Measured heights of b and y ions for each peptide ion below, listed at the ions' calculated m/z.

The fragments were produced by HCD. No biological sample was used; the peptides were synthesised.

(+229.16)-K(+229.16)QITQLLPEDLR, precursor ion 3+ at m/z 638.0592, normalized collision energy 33
175.119 7 y1
288.203 100 y2
358.247 7 b2++
403.230 4 y3
414.789 7 b3++
465.313 11 b4++
529.342 29 b5++
585.884 43 b6++
629.325 14 y5
642.426 54 b7++
742.409 4 y6
812.987 39 b10++

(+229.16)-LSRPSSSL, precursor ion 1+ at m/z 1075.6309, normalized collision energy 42
132.102 2 y1
219.134 6 y2
306.166 2 y3
343.254 100 b1
430.286 53 b2
490.251 17 y5
586.387 26 b3
646.352 3 y6
733.384 5 y7
857.504 4 b6
944.536 10 b7

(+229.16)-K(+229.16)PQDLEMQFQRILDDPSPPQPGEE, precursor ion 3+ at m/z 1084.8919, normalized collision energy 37
148.060 8 y1
277.103 7 y2
294.218 4 b1++
334.124 10 y3
431.177 100 y4
464.287 19 b4++
520.829 4 b5++
559.236 2 y5
585.350 12 b6++
587.428 70 b1
650.870 5 b7++
656.289 6 y6
714.900 6 b8++
753.341 59 y7
788.434 2 b9++
812.539 2 b3
852.463 3 b10++
927.566 27 b4
930.514 8 b11++
987.056 3 b12++
1040.651 3 b5
1043.598 3 b13++
1101.111 38 b14++
1158.625 77 b15++
1169.693 5 b6
1250.667 13 b17++
1300.734 2 b7
1411.749 5 b20++

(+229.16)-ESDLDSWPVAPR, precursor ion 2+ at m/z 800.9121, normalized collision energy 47
175.119 63 y1
272.172 44 y2
343.209 16 y3
359.213 44 b1
446.245 15 b2
539.330 35 y5
561.272 100 b3
674.356 21 b4
725.409 6 y6
789.383 96 b5
812.441 34 y7
876.415 37 b6
1040.552 9 y9

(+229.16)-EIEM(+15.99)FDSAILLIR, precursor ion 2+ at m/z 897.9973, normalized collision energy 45
175.119 59 y1
288.203 7 y2
359.213 100 b1
401.287 7 y3
472.297 33 b2
514.371 7 y4
601.339 41 b3
627.455 3 y5
698.492 10 y6
748.375 7 b4
785.524 33 y7
900.551 4 y8
1010.470 1 b6
1047.620 5 y9
1097.502 2 b7
1168.539 1 b8

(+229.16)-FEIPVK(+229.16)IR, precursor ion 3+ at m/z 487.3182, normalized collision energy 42
175.119 51 y1
288.203 4 y2
377.239 30 b1
421.295 25 y5++
477.837 14 y6++
506.281 100 b2
542.358 5 y7++
586.876 22 b6++
619.365 46 b3
643.418 5 b7++
645.461 3 y3
716.418 3 b4
744.529 4 y4
815.486 8 b5
841.582 51 y5
954.666 6 y6
1083.709 7 y7

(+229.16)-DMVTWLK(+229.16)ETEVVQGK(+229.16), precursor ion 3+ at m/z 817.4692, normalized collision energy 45
345.197 100 b1
376.276 26 y1
433.297 23 y2
476.238 39 b2
561.356 14 y3
575.306 25 b3
660.424 10 y4
676.354 25 b4
731.412 5 b8++
759.493 4 y5
781.936 3 b9++
846.458 7 b10++
862.433 10 b5
975.517 6 b6
1118.625 3 y8

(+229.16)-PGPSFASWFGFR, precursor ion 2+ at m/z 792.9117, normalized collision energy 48
175.119 100 y1
322.187 9 y2
327.223 6 b1
379.209 18 y3
384.244 35 b2
509.251 18 y8++
526.277 16 y4
568.329 31 b4
601.293 6 y10++
712.357 10 y5
715.398 34 b5
786.435 24 b6
799.389 10 y6
873.467 22 b7

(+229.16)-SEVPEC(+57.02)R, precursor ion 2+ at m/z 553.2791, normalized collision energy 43
175.119 41 y1
317.202 14 b1
335.150 74 y2
446.245 100 b2
545.313 61 b3
561.245 17 y4
642.366 3 b4
660.313 13 y5
771.409 9 b5

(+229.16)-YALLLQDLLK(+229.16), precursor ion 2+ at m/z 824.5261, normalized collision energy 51
376.276 22 y1
393.234 83 b1
464.271 100 b2
489.360 8 y2
577.355 54 b3
602.444 5 y3
690.439 16 b4
717.471 2 y4
803.523 3 b5
1046.608 2 b7

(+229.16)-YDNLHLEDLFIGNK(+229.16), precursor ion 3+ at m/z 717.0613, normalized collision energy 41
376.276 20 y1
393.234 5 b1
436.727 48 b5++
490.319 11 y2
493.269 12 b6++
508.260 23 b2
547.340 56 y3
557.790 11 b7++
615.304 50 b8++
622.303 63 b3
660.424 27 y4
671.846 2 b9++
735.387 100 b4
807.493 14 y5
872.446 10 b5
920.577 4 y6
985.530 1 b6
1035.604 3 y7
1164.646 3 y8
1229.600 2 b8
1277.730 4 y9

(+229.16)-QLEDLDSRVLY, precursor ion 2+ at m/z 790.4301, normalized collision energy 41
182.081 5 y1
295.165 7 y2
358.229 38 b1
471.313 16 b2
550.335 3 y4
593.817 12 b8++
600.355 17 b3
637.367 100 y5
699.893 1 b10++
715.382 59 b4
752.394 4 y6
828.466 13 b5
865.478 21 y7
943.493 39 b6
980.505 7 y8
1030.525 7 b7
1109.547 4 y9
1222.631 8 y10

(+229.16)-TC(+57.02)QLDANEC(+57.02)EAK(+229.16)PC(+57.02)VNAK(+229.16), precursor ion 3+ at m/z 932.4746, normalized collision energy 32
331.218 6 b1
376.276 23 y1
447.313 8 y2
459.257 6 y6++
491.249 4 b2
561.356 10 y3
619.307 10 b3
637.886 13 y7++
660.424 7 y4
673.405 19 y8++
732.391 8 b4
817.942 12 y10++
820.455 5 y5
847.418 41 b5
882.463 6 y11++
917.508 93 y6
939.484 13 y12++
939.958 100 b12++
975.003 44 y13++
1032.498 18 b7
1068.500 3 b14++
1089.058 9 y15++
1118.034 5 b15++
1153.088 7 y16++
1161.541 9 b8
1175.056 8 b16++
1210.574 7 b17++
1233.103 8 y17++
1450.614 8 b10
1521.651 5 b11